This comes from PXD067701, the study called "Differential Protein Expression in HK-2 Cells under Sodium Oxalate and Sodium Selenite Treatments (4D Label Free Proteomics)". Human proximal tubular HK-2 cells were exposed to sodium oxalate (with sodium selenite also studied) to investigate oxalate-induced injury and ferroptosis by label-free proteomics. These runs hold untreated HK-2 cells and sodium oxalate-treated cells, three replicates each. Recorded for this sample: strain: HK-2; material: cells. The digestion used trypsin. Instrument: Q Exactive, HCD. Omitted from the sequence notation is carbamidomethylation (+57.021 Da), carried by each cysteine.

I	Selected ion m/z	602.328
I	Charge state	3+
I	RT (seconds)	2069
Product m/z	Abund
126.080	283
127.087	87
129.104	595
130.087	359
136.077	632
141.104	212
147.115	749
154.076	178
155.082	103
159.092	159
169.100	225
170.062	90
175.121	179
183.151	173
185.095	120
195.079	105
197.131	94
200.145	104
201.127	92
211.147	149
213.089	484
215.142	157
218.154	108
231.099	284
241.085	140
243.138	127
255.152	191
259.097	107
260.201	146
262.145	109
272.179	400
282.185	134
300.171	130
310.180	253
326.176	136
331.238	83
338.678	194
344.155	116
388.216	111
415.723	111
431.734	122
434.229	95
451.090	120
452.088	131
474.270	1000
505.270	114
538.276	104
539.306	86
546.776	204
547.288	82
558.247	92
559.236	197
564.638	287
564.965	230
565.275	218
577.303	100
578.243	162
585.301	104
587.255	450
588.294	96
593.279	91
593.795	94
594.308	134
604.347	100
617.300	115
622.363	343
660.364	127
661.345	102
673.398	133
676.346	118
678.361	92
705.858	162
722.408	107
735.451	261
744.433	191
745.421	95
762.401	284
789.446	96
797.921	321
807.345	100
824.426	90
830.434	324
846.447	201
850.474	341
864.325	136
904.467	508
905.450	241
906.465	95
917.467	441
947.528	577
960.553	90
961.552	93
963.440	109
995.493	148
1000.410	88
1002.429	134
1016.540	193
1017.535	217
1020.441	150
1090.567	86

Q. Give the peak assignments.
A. y1 147.12, y2 262.15, y4 434.23, y5 505.27, y6 604.35, y8 830.43, y8 2+ 415.72, y9 917.47, y10 1016.54, y11 2+ 577.30, y14 2+ 705.86, y15 2+ 762.40, y16 2+ 797.92, y17 2+ 846.45, b2 211.15, b3 282.19, b8 789.45, y1-H2O 129.10, y1-NH3 130.09, a2 183.15, PEV internal 326.18, y10 isotope 1017.54

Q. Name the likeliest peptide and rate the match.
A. LPALGEAHVSPEVATADK
Probability correct: 0.99
Other candidates: none in contention
Likely also present: EEPDIYQIAK [z=2] - y2 218.15, b2 259.10, y3 331.24, y5 622.36, y6 735.45, y7 850.47, y8 947.53